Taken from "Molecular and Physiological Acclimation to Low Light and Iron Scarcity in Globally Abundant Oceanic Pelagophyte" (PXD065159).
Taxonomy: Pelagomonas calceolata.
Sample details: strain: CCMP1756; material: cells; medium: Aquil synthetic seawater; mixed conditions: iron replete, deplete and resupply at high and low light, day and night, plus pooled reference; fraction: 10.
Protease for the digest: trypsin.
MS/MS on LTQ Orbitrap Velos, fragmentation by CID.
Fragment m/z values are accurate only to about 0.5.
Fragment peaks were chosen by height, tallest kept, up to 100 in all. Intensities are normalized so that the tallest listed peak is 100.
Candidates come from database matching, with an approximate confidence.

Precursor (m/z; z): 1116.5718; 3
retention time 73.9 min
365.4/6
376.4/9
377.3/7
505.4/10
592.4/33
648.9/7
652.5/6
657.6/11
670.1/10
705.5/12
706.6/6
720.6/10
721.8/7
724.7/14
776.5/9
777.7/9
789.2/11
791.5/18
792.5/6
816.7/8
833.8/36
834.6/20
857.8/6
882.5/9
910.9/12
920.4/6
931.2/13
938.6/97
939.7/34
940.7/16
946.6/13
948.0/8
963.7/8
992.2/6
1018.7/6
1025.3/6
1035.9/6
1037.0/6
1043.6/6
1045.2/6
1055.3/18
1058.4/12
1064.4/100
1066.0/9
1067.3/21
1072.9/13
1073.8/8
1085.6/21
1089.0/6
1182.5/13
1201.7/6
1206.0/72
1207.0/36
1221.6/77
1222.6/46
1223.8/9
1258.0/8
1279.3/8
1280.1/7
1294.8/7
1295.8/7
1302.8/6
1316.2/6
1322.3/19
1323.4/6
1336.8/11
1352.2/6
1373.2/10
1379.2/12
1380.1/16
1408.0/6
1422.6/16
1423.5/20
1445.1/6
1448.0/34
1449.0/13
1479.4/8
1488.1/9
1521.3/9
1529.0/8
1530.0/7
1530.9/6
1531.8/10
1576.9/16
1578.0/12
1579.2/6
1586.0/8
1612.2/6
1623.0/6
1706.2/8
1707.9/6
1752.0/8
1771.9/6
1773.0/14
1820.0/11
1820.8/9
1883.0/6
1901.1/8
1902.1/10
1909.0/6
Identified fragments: {"376.4": "y1", "505.4": "y2", "592.4": "y3", "705.5": "y4", "706.6": "y4 M+1", "724.7": "y12^2", "776.5": "y5", "789.2": "y13^2", "791.5": "b6", "792.5": "b6 M+1", "833.8": "y6", "834.6": "y6 M+1", "910.9": "y16^2", "938.6": "b7", "939.7": "b7 M+1", "946.6": "y7", "1055.3": "y19-18^2", "1064.4": "y19^2", "1201.7": "b22^2", "1206.0": "y22^2", "1221.6": "b10", "1222.6": "b10 M+1", "1279.3": "y23^2", "1322.3": "b25^2", "1422.6": "b27^2", "1448.0": "y12", "1449.0": "y12 M+1", "1576.9": "y13", "1578.0": "y13 M+1", "1771.9": "b16", "1820.0": "y16", "1820.8": "y16 M+1", "1883.0": "b17-18", "1901.1": "b17", "1902.1": "b17 M+1"}
Candidate peptides:
#1 (+229.16)-C(+57.02)AGMAAFPDAPPIGSVEPDFAALGALSEK(+229.16) 99%
Chemical formula: C144[13C]8H237N33[15N]2O45S2 | Theoretical neutral mass: 3346.6983 Da | Precursor error: -1.4 ppm | Explained intensity: 58% | Cleavages seen: 13 of 28 | Neutral mass: 3346.694 Da